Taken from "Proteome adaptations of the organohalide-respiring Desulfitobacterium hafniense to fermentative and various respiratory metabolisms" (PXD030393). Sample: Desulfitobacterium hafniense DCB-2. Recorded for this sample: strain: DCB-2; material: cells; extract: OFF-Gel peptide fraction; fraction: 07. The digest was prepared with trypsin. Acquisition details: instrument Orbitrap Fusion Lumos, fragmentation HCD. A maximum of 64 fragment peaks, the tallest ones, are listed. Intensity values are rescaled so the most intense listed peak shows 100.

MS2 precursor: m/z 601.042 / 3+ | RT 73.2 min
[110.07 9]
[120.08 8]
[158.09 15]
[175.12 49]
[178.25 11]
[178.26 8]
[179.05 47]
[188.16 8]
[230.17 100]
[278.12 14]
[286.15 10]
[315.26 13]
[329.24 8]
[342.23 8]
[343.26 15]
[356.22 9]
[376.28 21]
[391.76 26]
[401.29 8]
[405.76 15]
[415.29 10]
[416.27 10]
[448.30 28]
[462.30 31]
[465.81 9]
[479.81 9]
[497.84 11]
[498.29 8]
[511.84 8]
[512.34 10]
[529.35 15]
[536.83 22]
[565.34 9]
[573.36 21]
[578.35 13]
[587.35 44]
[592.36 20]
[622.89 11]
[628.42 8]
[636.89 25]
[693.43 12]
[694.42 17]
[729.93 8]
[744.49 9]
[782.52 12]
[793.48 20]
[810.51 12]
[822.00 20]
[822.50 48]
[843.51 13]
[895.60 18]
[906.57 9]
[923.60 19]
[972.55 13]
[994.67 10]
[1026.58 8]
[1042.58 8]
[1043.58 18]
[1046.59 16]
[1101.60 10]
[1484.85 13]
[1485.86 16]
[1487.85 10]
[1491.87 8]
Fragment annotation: 175.12 -> y1 +R, 416.27 -> y4 +IGA, 529.35 -> y5 +I, 628.42 -> y6 +V, 843.51 -> y8 +NT, 972.55 -> y9 +E, 1101.60 -> y10 +E, 729.93 -> y11 2+ +K[TMT6plex], 343.26 -> b1 +[TMT6plex]-I, 415.29 -> b3 2+ +K[TMT6plex]E, 479.81 -> b4 2+ +E, 536.83 -> b5 2+ +N, 587.35 -> b6 2+ +T, 636.89 -> b7 2+ +V, 693.43 -> b8 2+ +I, 158.09 -> y1-NH3, 286.15 -> y3-NH3, 578.35 -> b6-H2O 2+, 315.26 -> a1, 230.17 -> cleaved tag
Plausible peptides:
- [TMT6plex]-IK[TMT6plex]EENTVIIGAR (confidence 99%)
Share of listed intensity explained: 39%; Backbone bonds with an ion: 9 of 11; Source protein: Arginase (Dhaf_0755, B8FW33); Protein's organism: Desulfitobacterium hafniense